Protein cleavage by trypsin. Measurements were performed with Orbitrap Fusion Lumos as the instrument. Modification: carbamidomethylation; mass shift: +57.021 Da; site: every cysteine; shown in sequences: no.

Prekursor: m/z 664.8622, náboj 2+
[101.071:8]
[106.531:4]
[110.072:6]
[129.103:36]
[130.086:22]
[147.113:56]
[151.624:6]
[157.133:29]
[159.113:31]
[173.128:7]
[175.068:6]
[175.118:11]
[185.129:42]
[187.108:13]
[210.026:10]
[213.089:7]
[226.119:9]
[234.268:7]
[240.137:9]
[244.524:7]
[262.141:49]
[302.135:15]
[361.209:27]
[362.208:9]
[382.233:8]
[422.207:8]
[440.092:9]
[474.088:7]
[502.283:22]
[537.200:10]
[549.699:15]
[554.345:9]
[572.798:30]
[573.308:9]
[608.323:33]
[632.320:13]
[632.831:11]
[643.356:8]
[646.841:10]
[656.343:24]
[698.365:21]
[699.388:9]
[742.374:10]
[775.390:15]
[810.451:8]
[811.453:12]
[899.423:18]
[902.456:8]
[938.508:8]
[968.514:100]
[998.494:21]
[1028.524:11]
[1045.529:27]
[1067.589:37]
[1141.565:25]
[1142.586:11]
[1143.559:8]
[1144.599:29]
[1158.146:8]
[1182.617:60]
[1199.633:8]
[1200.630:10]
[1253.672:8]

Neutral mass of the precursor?
Subtract 1.00728 from the m/z and multiply the result by 2: 1327.710 Da.

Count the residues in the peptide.
The peptide has 13 residues.

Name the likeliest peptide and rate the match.
#1 LAVGGRPTTDVDK | 99%

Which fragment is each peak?
y1-H2O at 129.103, y1-NH3 at 130.086, y1 at 147.113, a2 at 157.133, b2 at 185.129, y2 at 262.141, y3 at 361.209, b6 at 554.345, y11 2+ at 572.798, y12 2+ at 608.323, prec-NH3 2+ at 656.343, y7 at 775.390, b10 at 968.514, y10 at 1045.529, b11 at 1067.589, y11 at 1144.599, b12 at 1182.617